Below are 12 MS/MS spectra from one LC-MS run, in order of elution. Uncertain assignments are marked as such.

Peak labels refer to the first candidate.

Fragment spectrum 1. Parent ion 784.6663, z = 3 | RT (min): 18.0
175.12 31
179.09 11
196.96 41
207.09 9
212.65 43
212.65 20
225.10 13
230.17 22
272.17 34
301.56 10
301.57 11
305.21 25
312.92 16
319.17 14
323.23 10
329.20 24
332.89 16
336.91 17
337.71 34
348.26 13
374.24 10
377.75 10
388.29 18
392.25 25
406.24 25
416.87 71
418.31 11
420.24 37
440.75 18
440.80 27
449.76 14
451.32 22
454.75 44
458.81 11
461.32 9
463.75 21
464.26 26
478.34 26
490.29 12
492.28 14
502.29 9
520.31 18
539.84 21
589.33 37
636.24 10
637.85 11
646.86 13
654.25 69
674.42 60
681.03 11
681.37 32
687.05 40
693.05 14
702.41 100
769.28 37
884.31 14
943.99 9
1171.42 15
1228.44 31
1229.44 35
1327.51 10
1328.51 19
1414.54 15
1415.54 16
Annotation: 175.12 -> y1 +R, 319.17 -> y3 +GS, 654.25 -> y6 +SSC[+58.0055], 769.28 -> y7 +D, 884.31 -> y8 +D, 1171.42 -> y11 +GTE, 1228.44 -> y12 +G, 1327.51 -> y13 +V, 1414.54 -> y14 +S, 392.25 -> b1 +[+304.2071]-S, 520.31 -> b2 +Q, 636.24 -> y6-H2O, 502.29 -> b2-H2O, 589.33 -> b3-H3PO4, 702.41 -> b4-H3PO4, 420.24 -> b5-H3PO4++, 463.75 -> b6-H3PO4++, 305.21 -> cleaved tag, 464.26 -> b6-H3PO4++ 13C, 1229.44 -> y12 13C, 1328.51 -> y13 13C, 1415.54 -> y14 13C
Suggested sequence: [+304.2071]-SQS[+79.9663]LHSVGGTEDDSSC[+58.0055]GSR as its M+1 isotope
Match confidence: high, 90%
Other candidates: n/a
Source protein: Neuronal tyrosine-phosphorylated phosphoinositide-3-kinase adapter 2 (Nyap2, Q8BM65)

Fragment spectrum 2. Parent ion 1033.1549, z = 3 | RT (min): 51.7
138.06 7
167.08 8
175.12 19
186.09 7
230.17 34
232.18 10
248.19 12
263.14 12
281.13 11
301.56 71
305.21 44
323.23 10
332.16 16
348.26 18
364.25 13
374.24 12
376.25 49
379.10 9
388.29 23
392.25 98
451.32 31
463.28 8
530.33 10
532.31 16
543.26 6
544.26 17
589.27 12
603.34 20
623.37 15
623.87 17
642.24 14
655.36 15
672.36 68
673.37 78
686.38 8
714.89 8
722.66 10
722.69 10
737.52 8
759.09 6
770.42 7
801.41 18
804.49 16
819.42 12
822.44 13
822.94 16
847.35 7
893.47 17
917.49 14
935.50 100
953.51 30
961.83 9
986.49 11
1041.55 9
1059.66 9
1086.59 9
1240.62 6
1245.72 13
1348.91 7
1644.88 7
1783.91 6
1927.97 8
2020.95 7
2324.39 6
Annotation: 451.32 -> y1 +K[+304.2071], 804.49 -> y5, 1059.66 -> y7 +VR, 530.33 -> y7++, 1245.72 -> y9 +GE, 623.37 -> y9++, 822.44 -> y13++, 376.25 -> b1 +[+304.2071]-A, 463.28 -> b2 +S, 672.36 -> y10-NH3++, 1041.55 -> y18-H3PO4++, 532.31 -> b3-H3PO4, 603.34 -> b4-H3PO4, 819.42 -> b6-H3PO4, 348.26 -> a1, 305.21 -> cleaved tag, 623.87 -> y9++ 13C, 822.94 -> y13++ 13C
Suggested sequence: [+304.2071]-ASS[+79.9663]ATDGQLAS[+79.9663]PGEN[+0.9840]GEVRPGQAK[+304.2071] as its M+1 isotope
Match confidence: high, 85%
Other candidates: n/a
Bonds covered: 7 of 23; Source protein: Protein kinase C epsilon type (Prkce, P16054); Residues the ladder does not order: S3-S11, P12-N15, G16-E17, V18-R19, P20-A23

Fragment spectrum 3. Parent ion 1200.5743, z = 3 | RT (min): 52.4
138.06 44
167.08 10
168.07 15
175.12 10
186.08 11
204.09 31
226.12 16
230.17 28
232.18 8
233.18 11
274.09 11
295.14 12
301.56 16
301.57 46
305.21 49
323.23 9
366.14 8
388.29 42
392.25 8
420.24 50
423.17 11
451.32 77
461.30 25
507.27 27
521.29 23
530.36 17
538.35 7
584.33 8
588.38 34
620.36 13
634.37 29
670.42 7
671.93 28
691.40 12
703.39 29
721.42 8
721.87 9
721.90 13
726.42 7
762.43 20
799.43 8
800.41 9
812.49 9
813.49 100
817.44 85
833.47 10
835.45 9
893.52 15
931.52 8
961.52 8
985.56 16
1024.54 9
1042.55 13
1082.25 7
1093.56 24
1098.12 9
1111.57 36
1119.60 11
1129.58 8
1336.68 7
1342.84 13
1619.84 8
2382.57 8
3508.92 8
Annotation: 451.32 -> y1 +K[+304.2071], 588.38 -> y2 +H, 813.49 -> y4 +PQ, 1342.84 -> y6 +PK[+304.2071], 671.93 -> y6++, 420.24 -> b1 +[+304.2071]-D, 521.29 -> b2 +T, 634.37 -> b3 +L, 893.52 -> y10-H3PO4++, 985.56 -> y12-H3PO4++, 1098.12 -> y14-H3PO4++, 703.39 -> b4-H3PO4, 817.44 -> b5-H3PO4, 1042.55 -> b7-H3PO4, 392.25 -> a1, 226.12 -> int. PQ, 530.36 -> int. PK[+304.2071], 305.21 -> cleaved tag
Suggested sequence: [+304.2071]-DTLS[+79.9663]NPQS[+79.9663]PQPSPYNS[+79.9663]PK[+304.2071]PQHK[+304.2071]
Match confidence: low, 55%
Other candidates: [+304.2071]-DTLSNPQS[+79.9663]PQPS[+79.9663]PYNS[+79.9663]PK[+304.2071]PQHK[+304.2071] - very low, 35%
Same sequence; the site is what is uncertain.
Source protein: E3 ubiquitin-protein ligase NEDD4-like (Nedd4l, Q8CFI0)

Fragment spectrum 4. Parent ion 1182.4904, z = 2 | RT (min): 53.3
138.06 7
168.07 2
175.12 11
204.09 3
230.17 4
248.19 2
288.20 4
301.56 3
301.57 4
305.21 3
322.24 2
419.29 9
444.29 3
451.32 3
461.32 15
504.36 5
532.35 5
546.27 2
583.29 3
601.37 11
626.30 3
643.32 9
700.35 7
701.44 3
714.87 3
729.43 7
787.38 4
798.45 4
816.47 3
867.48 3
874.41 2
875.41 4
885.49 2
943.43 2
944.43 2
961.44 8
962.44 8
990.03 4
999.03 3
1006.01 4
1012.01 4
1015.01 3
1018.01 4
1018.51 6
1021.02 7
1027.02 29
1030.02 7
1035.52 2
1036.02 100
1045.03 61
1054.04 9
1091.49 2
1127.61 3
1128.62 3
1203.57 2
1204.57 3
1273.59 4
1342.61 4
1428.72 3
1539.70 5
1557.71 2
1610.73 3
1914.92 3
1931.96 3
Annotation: 175.12 -> y1 +R, 288.20 -> y2 +I, 546.27 -> y4 +PC[+58.0055], 643.32 -> y5 +P, 700.35 -> y6 +G, 787.38 -> y7 +S, 874.41 -> y8 +S, 961.44 -> y9 +S, 1203.57 -> y11 +LE, 461.32 -> b1 +[+304.2071]-R, 532.35 -> b2 +A, 626.30 -> y5-NH3, 943.43 -> y9-H2O, 601.37 -> b3-H3PO4, 729.43 -> b4-H3PO4, 504.36 -> a2, 305.21 -> cleaved tag, 944.43 -> y9-H2O 13C, 962.44 -> y9 13C
Suggested sequence: [+304.2071]-RAS[+79.9663]QS[+79.9663]S[+79.9663]LESSSGPPC[+58.0055]IR
Match confidence: moderate, 75%
Other candidates: [+304.2071]-RAS[+79.9663]QSS[+79.9663]LES[+79.9663]SSGPPC[+58.0055]IR - very low, 10%
Same sequence; the site is what is uncertain.
Source protein: Regulating synaptic membrane exocytosis protein 1 (Rims1, Q99NE5)

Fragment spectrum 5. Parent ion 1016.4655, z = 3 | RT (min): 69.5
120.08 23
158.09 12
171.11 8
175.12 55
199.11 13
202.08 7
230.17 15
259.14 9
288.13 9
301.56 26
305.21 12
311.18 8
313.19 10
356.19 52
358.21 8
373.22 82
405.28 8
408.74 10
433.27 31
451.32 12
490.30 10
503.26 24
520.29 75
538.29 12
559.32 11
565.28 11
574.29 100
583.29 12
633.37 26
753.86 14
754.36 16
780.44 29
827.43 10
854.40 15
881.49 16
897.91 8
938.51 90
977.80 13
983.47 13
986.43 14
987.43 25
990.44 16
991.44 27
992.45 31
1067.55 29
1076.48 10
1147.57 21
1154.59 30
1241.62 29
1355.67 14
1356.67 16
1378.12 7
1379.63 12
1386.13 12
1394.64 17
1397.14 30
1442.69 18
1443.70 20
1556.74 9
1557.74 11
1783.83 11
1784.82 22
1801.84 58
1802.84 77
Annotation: 175.12 -> y1 +R, 373.22 -> y3 +PT, 520.29 -> y4 +F, 633.37 -> y5 +I, 780.44 -> y6 +F, 881.49 -> y7 +T, 938.51 -> y8 +G, 1067.55 -> y9 +E, 1154.59 -> y10 +S, 1241.62 -> y11 +S, 1355.67 -> y12 +N, 1442.69 -> y13 +S, 1556.74 -> y14 +N, 1801.84 -> y17 +GST, 433.27 -> b1 +[+304.2071]-Q, 490.30 -> b2 +G, 158.09 -> y1-NH3, 259.14 -> y2-NH3, 356.19 -> y3-NH3, 503.26 -> y4-NH3, 1783.83 -> y17-H2O, 1784.82 -> y17-NH3, 559.32 -> b3-H3PO4, 358.21 -> b4-H3PO4++, 1147.57 -> b8-H3PO4, 574.29 -> b8-H3PO4++, 753.86 -> b12-H3PO4++, 854.40 -> b14-H3PO4++, 897.91 -> b15-H3PO4++, 405.28 -> a1, 983.47 -> p-H3PO4+++, 171.11 -> int. PT-CO, 199.11 -> int. PT, 202.08 -> int. NS, 120.08 -> imm F, 305.21 -> cleaved tag, 754.36 -> b12-H3PO4++ 13C, 1356.67 -> y12 13C, 1443.70 -> y13 13C, 1557.74 -> y14 13C, 1802.84 -> y17 13C
Suggested sequence: [+304.2071]-QGS[+79.9663]RESTDGSTNSNSSEGTFIFPTR as its M+1 isotope
Match confidence: high, 95%
Other candidates: n/a
Bonds covered: 16 of 24; Source protein: Regulating synaptic membrane exocytosis protein 3 (Rims3, Q80U57); Residues the ladder does not order: S3-D8, G9-T11, P23-T24

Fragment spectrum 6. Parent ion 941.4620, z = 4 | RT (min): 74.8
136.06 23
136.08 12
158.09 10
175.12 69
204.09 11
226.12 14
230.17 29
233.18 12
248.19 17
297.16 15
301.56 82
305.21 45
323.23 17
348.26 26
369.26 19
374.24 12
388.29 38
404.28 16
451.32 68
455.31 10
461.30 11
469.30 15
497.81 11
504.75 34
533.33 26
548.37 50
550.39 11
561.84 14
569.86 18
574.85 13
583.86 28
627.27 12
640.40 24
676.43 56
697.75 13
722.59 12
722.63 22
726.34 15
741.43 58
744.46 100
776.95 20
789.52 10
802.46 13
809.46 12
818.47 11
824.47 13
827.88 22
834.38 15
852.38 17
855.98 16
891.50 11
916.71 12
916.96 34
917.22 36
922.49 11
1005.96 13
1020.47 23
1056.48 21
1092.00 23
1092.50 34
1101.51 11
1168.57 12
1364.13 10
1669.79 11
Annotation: 175.12 -> y1 +R, 627.27 -> y5, 726.34 -> y6 +V, 369.26 -> b1++ +[+304.2071]-K[+304.2071], 469.30 -> b3++ +AE, 497.81 -> b4++ +G, 533.33 -> b5++ +A, 583.86 -> b6++ +T, 640.40 -> b7++ +L, 158.09 -> y1-NH3, 852.38 -> y8-H3PO4, 504.75 -> y9-H3PO4++, 827.88 -> y16-H3PO4++, 1005.96 -> y20-H3PO4++, 1056.48 -> y21-H3PO4++, 1092.00 -> y22-H3PO4++, 574.85 -> b6-H2O++, 818.47 -> b11-NH3++, 136.08 -> imm Y, 305.21 -> cleaved tag, 1092.50 -> y22-H3PO4++ 13C
Suggested sequence: [+304.2071]-K[+304.2071]AEGATLSNATGAVESTSQAGDRGS[+79.9663]VSSYDR as its M+2 isotope
Match confidence: high, 95%
Other candidates: n/a
Bonds covered: 9 of 30; Source protein: Protein kinase C and casein kinase substrate in neurons protein 1 (Pacsin1, Q61644); Residues the ladder does not order: A2-E3, S8-S25, S27-D30

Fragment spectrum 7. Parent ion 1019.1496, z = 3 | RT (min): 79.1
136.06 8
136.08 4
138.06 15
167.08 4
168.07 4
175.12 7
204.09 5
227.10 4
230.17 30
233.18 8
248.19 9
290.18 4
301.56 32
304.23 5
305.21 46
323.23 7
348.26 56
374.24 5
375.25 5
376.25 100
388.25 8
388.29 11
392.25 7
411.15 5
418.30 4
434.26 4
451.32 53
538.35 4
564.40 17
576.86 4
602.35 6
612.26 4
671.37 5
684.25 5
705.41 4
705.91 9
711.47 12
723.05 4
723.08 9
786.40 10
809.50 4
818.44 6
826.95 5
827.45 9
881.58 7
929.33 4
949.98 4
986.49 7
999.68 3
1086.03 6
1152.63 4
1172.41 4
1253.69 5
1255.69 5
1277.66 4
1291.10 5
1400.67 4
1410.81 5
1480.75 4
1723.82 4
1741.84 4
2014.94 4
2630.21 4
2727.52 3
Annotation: 451.32 -> y1 +K[+304.2071], 564.40 -> y2 +L, 711.47 -> y3 +F, 881.58 -> y5 +AV, 576.86 -> y7++ +RD, 705.41 -> y9++ +QE, 826.95 -> y11++ +QD, 376.25 -> b1 +[+304.2071]-A, 602.35 -> b3 +PE, 818.44 -> y11-NH3++, 671.37 -> b4-H3PO4, 786.40 -> b5-H3PO4, 348.26 -> a1, 227.10 -> int. PE, 305.21 -> cleaved tag, 705.91 -> y9++ 13C, 827.45 -> y11++ 13C
Suggested sequence: [+304.2071]-APES[+79.9663]DTGDEDQDQERDAVFLK[+304.2071] as its M+2 isotope
Match confidence: high, 85%
Other candidates: [+304.2071]-APESDT[+79.9663]GDEDQDQERDAVFLK[+304.2071] as its M+2 isotope - very low, 15%
Same sequence; the site is what is uncertain.
Bonds covered: 9 of 20; Source protein: Erythrocyte membrane protein band 4.1 like 1 (Epb41l1, E9PV14); Residues the ladder does not order: P2-E3, S4-D10, Q11-D12, Q13-E14, R15-D16, A17-V18

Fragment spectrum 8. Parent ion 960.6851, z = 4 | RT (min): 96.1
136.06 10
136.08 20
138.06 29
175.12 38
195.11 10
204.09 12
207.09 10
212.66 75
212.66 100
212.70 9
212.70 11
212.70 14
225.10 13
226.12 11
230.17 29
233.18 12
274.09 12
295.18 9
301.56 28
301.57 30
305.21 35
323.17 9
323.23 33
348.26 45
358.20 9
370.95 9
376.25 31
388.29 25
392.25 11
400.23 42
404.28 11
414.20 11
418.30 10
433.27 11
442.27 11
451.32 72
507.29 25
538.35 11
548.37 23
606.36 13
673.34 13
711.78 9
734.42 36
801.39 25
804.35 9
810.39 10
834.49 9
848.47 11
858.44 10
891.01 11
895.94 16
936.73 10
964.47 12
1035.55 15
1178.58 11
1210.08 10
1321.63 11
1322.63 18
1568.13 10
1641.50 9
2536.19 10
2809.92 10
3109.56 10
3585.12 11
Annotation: 175.12 -> y1 +R, 400.23 -> y3 +PQ, 376.25 -> b1 +[+304.2071]-A, 507.29 -> b2 +M, 606.36 -> b3 +V, 734.42 -> b4 +Q, 1035.55 -> b7 +VSD, 810.39 -> b12++, 673.34 -> y6-H3PO4, 964.47 -> y8-H3PO4, 1321.63 -> y13-H3PO4, 348.26 -> a1, 136.08 -> imm Y, 305.21 -> cleaved tag, 1322.63 -> y13-H3PO4 13C
Suggested sequence: [+304.2071]-AMVQVSDQTMHSIPTS[+79.9663]PSHGSAAAYQGFS[+79.9663]PQR as its M+2 isotope
Match confidence: low, 50%
Other candidates: [+304.2071]-AMVQVSDQTMHSIPTSPS[+79.9663]HGSAAAYQGFS[+79.9663]PQR as its M+2 isotope - very low, 20%; [+304.2071]-AMVQVSDQTMHSIPT[+79.9663]SPSHGSAAAYQGFS[+79.9663]PQR as its M+2 isotope - very low, 10%
Same sequence; the site is what is uncertain.
Source protein: Pleckstrin homology domain containing, family A member 5 (Plekha5, E9Q6H8)

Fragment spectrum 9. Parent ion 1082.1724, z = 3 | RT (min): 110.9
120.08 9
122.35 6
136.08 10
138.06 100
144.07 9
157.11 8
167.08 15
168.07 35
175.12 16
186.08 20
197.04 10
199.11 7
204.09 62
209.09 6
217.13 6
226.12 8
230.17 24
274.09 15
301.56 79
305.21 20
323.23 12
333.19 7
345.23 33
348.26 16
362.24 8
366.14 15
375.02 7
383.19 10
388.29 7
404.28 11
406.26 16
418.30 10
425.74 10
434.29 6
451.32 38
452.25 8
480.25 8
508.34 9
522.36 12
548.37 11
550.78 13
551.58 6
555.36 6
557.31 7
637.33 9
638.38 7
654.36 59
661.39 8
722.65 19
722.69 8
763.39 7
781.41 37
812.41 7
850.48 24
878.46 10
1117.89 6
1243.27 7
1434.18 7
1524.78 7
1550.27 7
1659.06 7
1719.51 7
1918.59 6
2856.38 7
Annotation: 175.12 -> y1 +R, 345.23 -> y3 +AV, 557.31 -> y5 +PD, 654.36 -> y6 +P, 850.48 -> y8 +PV, 1524.78 -> y14, 406.26 -> b1 +[+304.2071]-T, 157.11 -> y1-H2O, 637.33 -> y6-NH3, 781.41 -> b4-H3PO4, 878.46 -> b5-H3PO4, 383.19 -> int. PGLD, 480.25 -> int. PGLDP, 120.08 -> imm F, 136.08 -> imm Y, 305.21 -> cleaved tag
Suggested sequence: [+304.2071]-TYET[+79.9663]PPPS[+79.9663]PGLDPTFSNQPVPPDAVR as its M+1 isotope
Match confidence: high, 85%
Other candidates: n/a
Bonds covered: 7 of 25; Source protein: MAGUK p55 subfamily member 2 (Mpp2, Q9WV34); Residues the ladder does not order: Y2-D12, P13-Q18, P19-V20, P22-D23, A24-V25

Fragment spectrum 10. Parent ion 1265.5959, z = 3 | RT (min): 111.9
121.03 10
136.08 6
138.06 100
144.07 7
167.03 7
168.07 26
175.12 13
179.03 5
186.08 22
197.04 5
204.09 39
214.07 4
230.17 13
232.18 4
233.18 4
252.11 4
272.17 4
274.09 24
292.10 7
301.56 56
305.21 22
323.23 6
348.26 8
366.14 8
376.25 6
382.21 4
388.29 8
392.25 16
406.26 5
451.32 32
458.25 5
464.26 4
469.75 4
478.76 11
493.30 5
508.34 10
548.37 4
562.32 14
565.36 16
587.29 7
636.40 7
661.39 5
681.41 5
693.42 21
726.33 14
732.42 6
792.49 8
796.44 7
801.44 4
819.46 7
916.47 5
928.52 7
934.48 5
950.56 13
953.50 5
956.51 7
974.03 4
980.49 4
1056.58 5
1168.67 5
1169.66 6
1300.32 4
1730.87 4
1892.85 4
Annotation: 451.32 -> y1 +K[+304.2071], 508.34 -> y2 +G, 565.36 -> y3 +G, 636.40 -> y4 +A, 693.42 -> y5 +G, 792.49 -> y6 +V, 950.56 -> y8 +GT, 392.25 -> b1 +[+304.2071]-S, 493.30 -> b2 +T, 562.32 -> b3-H3PO4, 661.39 -> b4-H3PO4, 934.48 -> b7-H3PO4, 136.08 -> imm Y, 305.21 -> cleaved tag
Suggested sequence: [+304.2071]-STS[+79.9663]VSGEIY[+79.9663]TLEHNDGSQSDTAVGTVGAGGK[+304.2071] as its M+2 isotope
Match confidence: very low, 15%
Other candidates: [+304.2071]-STS[+79.9663]VSGEIYTLEHNDGS[+79.9663]QSDTAVGTVGAGGK[+304.2071] as its M+2 isotope - very low, 10%; [+304.2071]-STS[+79.9663]VSGEIYTLEHNDGSQS[+79.9663]DTAVGTVGAGGK[+304.2071] as its M+2 isotope - very low, 10%; [+304.2071]-STS[+79.9663]VSGEIYT[+79.9663]LEHNDGSQSDTAVGTVGAGGK[+304.2071] as its M+2 isotope - very low, 10%
Same sequence; the site is what is uncertain.

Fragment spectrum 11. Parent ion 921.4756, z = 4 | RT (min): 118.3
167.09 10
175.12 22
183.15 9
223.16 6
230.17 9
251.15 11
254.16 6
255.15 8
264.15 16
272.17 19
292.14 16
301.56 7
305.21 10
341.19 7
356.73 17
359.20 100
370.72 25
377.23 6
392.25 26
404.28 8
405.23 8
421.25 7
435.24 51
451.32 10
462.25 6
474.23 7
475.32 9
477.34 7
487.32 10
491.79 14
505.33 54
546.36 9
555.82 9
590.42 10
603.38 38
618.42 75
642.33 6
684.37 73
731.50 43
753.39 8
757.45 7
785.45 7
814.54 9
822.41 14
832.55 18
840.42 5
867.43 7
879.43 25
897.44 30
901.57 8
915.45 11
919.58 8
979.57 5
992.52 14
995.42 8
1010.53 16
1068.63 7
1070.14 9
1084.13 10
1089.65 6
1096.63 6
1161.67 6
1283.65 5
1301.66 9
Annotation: 175.12 -> y1 +R, 272.17 -> y2 +P, 359.20 -> y3 +S, 474.23 -> y4 +D, 684.37 -> y6 +PL, 995.42 -> y9 +GSS[+79.9663], 392.25 -> b1 +[+304.2071]-S, 505.33 -> b2 +L, 618.42 -> b3 +I, 731.50 -> b4 +L, 832.55 -> b5 +T, 919.58 -> b6 +S, 254.16 -> y2-H2O, 255.15 -> y2-NH3, 341.19 -> y3-H2O, 753.39 -> y7-H3PO4, 840.42 -> y8-H3PO4, 897.44 -> y9-H3PO4, 1010.53 -> y10-H3PO4, 1301.66 -> y13-H3PO4, 487.32 -> b2-H2O, 814.54 -> b5-H2O, 901.57 -> b6-H2O, 1089.65 -> b8-H3PO4, 477.34 -> a2, 590.42 -> a3, 223.16 -> int. HL-CO, 251.15 -> int. HL, 292.14 -> int. PGH, 405.23 -> int. LPGH, 462.25 -> int. PGHLG, 305.21 -> cleaved tag
Suggested sequence: [+304.2071]-SLILTSTS[+79.9663]PTLPRPHSPLPGHLGSS[+79.9663]PLDSPR as its M+1 isotope
Match confidence: low, 45%
Other candidates: [+304.2071]-SLILTSTSPTLPRPHS[+79.9663]PLPGHLGSS[+79.9663]PLDSPR as its M+1 isotope - low, 40%; [+304.2071]-SLILTST[+79.9663]SPTLPRPHSPLPGHLGSS[+79.9663]PLDSPR as its M+1 isotope - very low, 5%
Same sequence; the site is what is uncertain.
Source protein: Microtubule-associated serine/threonine-protein kinase 1 (Mast1, Q9R1L5)

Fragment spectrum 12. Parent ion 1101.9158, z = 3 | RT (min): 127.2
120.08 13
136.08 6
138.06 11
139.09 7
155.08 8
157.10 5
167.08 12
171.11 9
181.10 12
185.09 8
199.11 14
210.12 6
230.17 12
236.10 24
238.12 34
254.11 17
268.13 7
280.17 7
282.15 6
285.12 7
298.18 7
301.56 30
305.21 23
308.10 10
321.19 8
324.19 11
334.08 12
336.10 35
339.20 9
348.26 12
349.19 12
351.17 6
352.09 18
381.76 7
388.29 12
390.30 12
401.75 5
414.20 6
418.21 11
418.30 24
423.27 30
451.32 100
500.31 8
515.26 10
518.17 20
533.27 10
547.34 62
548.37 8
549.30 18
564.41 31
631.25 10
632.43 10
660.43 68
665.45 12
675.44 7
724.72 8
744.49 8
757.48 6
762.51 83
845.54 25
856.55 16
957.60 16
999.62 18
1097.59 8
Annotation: 451.32 -> y1 +K[+304.2071], 564.41 -> y2 +L, 665.45 -> y3 +T, 762.51 -> y4 +P, 381.76 -> y4++, 1097.59 -> y7 +PGT[+79.9663], 549.30 -> y7++, 418.30 -> b1 +[+304.2071]-I, 547.34 -> b2 +E, 660.43 -> b3 +I, 757.48 -> b4 +P, 856.55 -> b5 +V, 957.60 -> b6 +T, 744.49 -> y4-H2O, 845.54 -> y5-H3PO4, 423.27 -> y5-H3PO4++, 999.62 -> y7-H3PO4, 500.31 -> y7-H3PO4++, 390.30 -> a1, 632.43 -> a3, 155.08 -> int. PG, 157.10 -> int. PS-CO, 167.08 -> int. PS-H2O, 171.11 -> int. TP-CO, 181.10 -> int. TP-H2O, 185.09 -> int. PS, 199.11 -> int. TP, 280.17 -> int. PVT-H2O, 298.18 -> int. PVT, 334.08 -> int. PSS[+79.9663]-H2O, 336.10 -> int. PGT[+79.9663], 352.09 -> int. PSS[+79.9663], 414.20 -> int. PTSQ, 305.21 -> cleaved tag
Suggested sequence: [+304.2071]-IEIPVTPTSQSVPSS[+79.9663]PSIPGT[+79.9663]PTLK[+304.2071] as its M+2 isotope
Match confidence: very low, 35%
Other candidates: [+304.2071]-IEIPVTPTS[+79.9663]QSVPSSPSIPGT[+79.9663]PTLK[+304.2071] as its M+2 isotope - very low, 15%; [+304.2071]-IEIPVTPT[+79.9663]SQSVPSSPSIPGT[+79.9663]PTLK[+304.2071] as its M+2 isotope - very low, 15%; [+304.2071]-IEIPVTPTSQSVPSSPS[+79.9663]IPGT[+79.9663]PTLK[+304.2071] as its M+2 isotope - very low, 10%
Same sequence; the site is what is uncertain.

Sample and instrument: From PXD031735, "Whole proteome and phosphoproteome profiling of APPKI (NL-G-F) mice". Sample origin: Mus musculus. Conditions of this sample: material: brain. Protease used: trypsin. How were the spectra acquired? On Q Exactive HF, using HCD.